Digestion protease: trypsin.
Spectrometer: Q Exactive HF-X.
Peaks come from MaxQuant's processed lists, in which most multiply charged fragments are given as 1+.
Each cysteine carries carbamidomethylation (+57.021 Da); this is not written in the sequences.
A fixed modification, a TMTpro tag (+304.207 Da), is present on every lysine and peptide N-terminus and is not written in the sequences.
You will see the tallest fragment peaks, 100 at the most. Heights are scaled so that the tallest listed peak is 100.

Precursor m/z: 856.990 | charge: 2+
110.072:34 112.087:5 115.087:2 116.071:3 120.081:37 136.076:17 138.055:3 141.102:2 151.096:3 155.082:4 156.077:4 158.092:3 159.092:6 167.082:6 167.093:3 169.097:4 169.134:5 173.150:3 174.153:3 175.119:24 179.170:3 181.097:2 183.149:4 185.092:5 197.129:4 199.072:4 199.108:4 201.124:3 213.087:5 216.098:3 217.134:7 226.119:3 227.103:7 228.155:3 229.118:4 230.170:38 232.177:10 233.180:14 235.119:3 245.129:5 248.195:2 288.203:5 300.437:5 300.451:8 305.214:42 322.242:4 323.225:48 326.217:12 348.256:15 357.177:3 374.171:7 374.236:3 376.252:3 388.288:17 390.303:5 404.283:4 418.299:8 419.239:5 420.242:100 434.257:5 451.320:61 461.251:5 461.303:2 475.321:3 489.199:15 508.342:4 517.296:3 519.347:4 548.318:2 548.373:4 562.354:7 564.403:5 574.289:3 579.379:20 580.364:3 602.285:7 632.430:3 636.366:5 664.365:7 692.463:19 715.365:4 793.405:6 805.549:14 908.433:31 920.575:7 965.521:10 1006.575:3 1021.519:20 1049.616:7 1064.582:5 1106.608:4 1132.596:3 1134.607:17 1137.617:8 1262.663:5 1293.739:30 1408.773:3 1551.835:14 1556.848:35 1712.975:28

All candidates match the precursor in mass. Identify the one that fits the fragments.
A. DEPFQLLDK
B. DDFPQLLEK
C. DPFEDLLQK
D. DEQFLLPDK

Best fit: C
Matched b and y ion counts: 6 for A, 5 for B, 15 for C and 4 for D.

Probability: 99%
Peak assignments:
120.081: F immonium
305.214: whole tag
374.171: internal PFE
420.242: b1
451.320: y1
489.199: internal PFED
517.296: b2
562.354: y2-NH3
579.379: y2
602.285: internal PFEDL
636.366: a3
664.365: b3
692.463: y3
715.365: internal PFEDLL
793.405: b4
805.549: y4
908.433: b5
920.575: y5
1021.519: b6
1049.616: y6
1106.608: a7
1134.607: b7
1262.663: b8
1293.739: y8
1712.975: precursor